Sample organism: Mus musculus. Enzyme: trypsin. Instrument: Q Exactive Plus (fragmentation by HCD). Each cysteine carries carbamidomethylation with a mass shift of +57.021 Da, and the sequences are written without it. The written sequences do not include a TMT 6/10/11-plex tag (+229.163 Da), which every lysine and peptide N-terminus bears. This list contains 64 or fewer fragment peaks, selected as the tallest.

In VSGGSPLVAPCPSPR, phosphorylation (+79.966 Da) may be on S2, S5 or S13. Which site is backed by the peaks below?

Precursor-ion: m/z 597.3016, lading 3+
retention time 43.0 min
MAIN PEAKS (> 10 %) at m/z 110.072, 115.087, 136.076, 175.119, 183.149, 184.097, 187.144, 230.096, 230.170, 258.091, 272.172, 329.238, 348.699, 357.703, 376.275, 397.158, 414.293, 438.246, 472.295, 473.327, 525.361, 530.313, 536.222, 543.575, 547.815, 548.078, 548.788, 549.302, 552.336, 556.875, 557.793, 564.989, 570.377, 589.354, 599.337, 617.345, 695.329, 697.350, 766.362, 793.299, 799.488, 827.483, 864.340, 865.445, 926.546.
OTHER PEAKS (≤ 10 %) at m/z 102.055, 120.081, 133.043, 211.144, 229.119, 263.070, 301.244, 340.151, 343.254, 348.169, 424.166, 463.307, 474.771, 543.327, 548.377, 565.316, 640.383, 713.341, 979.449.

b5 at 617.345, y6 at 793.299 and b7 at 827.483 can be explained by S13 but not by S5. What is seen for b5 at 617.345, y6 at 793.299 and b7 at 827.483 fits S13 and does not fit S2. Modified at S13: VSGGSPLVAPCPS[Phospho]PR.

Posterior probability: 99%
Labelled peaks: 827.483 b7, 617.345 b5, 695.329 y6-H3PO4, 272.172 y2, 599.337 b5-H2O, 438.246 y4-H3PO4, 230.170 whole tag, 175.119 y1, 766.362 y7-H3PO4, 793.299 y6, 799.488 a7, 258.091 int(PC), 536.222 y4, 329.238 b1, 926.546 b8, 397.158 y6^2, 864.340 y7, 530.313 b4, 183.149 int(PL-CO), 230.096 int(PC-CO), 589.354 a5, 348.169 y6-H3PO4^2, 211.144 int(PL), 133.043 C(cam) immonium, 424.166 y7-NH3^2, 301.244 a1